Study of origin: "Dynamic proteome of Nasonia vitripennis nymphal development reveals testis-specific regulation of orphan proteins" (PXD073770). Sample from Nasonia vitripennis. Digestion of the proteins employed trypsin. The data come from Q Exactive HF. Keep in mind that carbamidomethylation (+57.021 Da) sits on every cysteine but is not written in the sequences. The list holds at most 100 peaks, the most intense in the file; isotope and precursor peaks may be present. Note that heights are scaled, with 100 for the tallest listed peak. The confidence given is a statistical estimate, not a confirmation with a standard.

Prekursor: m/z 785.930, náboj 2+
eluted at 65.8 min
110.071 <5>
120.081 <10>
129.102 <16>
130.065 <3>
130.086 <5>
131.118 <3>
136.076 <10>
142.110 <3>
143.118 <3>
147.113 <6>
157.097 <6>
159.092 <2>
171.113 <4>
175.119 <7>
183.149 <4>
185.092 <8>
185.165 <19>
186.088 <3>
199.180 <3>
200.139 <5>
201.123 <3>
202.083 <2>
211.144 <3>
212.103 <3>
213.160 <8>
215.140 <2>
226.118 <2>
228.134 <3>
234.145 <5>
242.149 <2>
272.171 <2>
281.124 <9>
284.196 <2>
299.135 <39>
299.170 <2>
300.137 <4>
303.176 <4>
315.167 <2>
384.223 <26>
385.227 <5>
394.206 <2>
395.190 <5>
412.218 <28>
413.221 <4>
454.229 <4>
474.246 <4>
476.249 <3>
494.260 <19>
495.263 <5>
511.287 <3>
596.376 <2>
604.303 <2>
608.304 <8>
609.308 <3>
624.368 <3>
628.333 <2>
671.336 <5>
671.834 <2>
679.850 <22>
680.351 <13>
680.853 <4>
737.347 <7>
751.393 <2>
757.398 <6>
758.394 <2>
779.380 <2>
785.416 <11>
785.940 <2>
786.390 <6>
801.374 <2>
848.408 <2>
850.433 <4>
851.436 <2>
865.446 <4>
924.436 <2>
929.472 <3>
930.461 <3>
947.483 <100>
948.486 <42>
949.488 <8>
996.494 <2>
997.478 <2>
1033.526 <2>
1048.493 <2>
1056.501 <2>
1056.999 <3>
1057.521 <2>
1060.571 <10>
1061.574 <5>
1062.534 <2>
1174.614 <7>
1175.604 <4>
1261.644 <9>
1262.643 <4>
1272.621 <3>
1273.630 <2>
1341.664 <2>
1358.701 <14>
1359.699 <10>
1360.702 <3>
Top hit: VLPSNLPIENPYSK
Probability: 99%
Mods: none
Chemical formula: C72H115N17O22
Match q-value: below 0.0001
Source protein: Laminin subunit beta-2 (100123956, A0A7M7H7N2)
Protein's organism: Nasonia vitripennis
Observed mass: 1569.845 Da
Order taken from the database: V1-L2, P11-Y12
Assignments: y1 147.11, y2 234.15, y4 494.26, y5 608.30, y6 737.35, y7 850.43, y8 947.48, y8++ 474.25, y9 1060.57, y10 1174.61, y11 1261.64, y12 1358.70, y12++ 679.85, b2 213.16, b5 511.29, b6 624.37, y1-H2O 129.10, y1-NH3 130.09, y4-H2O 476.25, y8-H2O 929.47, y8-NH3 930.46, y12-NH3 1341.66, y12-NH3++ 671.34, a2 185.17, a6 596.38, int PS-CO 157.10, int LP-CO 183.15, int PS 185.09, int NL-CO 200.14, int SN 202.08, int LP 211.14, int NP 212.10, int NL 228.13, int PSN-H2O 281.12, int PSN 299.14, int SNL 315.17, int LPSN 412.22, int PIEN 454.23, immonium Y 136.08, int PSN isotope 300.14, int LPSN isotope 413.22, y4 isotope 495.26, y5 isotope 609.31, y12-NH3++ isotope 671.83, y12++ isotope 680.35, y12++ 2nd isotope 680.85, y7 isotope 851.44, y8 isotope 948.49, y8 2nd isotope 949.49, y9 isotope 1061.57, y11 isotope 1262.64, y12 isotope 1359.70, y12 2nd isotope 1360.70